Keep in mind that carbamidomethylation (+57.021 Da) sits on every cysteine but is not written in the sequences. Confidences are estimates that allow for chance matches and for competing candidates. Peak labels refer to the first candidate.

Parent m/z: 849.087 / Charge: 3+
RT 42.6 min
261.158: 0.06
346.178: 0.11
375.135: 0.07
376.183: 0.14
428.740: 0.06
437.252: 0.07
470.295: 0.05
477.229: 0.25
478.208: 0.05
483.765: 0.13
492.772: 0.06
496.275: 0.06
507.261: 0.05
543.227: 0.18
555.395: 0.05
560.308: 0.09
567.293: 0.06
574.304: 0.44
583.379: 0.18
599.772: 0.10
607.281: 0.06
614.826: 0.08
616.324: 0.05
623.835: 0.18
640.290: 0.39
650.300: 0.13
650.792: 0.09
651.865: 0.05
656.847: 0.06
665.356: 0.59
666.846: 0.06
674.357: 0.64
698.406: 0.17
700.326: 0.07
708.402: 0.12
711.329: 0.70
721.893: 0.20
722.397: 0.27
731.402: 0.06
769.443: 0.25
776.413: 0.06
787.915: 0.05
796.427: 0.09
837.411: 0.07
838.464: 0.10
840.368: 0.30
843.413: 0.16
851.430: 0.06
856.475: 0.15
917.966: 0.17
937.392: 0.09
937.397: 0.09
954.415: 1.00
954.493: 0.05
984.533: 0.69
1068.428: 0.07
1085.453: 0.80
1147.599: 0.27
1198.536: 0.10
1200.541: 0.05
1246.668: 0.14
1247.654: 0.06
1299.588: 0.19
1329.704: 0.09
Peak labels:
ion	m/z
y9	954.42
y10	1085.45
y7	711.33
b9	984.53
b12++	674.36
b12-H2O++	665.36
b10++	574.30
y6	640.29
y8	840.37
b13-NH3++	722.40
b10	1147.60
b7	769.44
y5	477.23
b13-H2O++	721.89
y12	1299.59
y10++	543.23
b5	583.38
b11++	623.84
b16++	917.97
b6	698.41
p-NH3+++	843.41
b8	856.48
y4	376.18
b11	1246.67
y12++	650.30
b9-H2O++	483.77
internal TIM	346.18
b8-H2O	838.46
y11++	599.77
y11	1198.54
b14++	796.43
b12-H2O	1329.70
y9-NH3	937.39
b11-H2O++	614.83
y10-NH3	1068.43
internal MNE	375.14
y3	261.16
b8++	428.74
b9++	492.77
b14-NH3++	787.92
b4	470.30
Ranked matches:
1. KIDLLDASQYVTIMNEAYTN[Deamidated]GGK, 98%
Modifications: deamidation on N20 | Explained intensity: 87%

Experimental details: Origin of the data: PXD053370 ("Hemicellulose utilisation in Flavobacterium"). This sample is of Flavobacterium sp. F52 origin. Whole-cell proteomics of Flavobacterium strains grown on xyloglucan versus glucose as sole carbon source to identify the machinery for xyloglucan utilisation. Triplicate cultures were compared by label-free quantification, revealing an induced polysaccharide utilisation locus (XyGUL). Cultures harvested at mid-late growth, lysed by boiling in LDS buffer, single SDS-PAGE gel band excised, reduced/alkylated, trypsin digested; nanoLC-ESI-MS/MS on Orbitrap Fusion, 60 min gradient, 25 cm column; MaxQuant LFQ. The proteins underwent trypsin digestion. Instrument used: Orbitrap Fusion.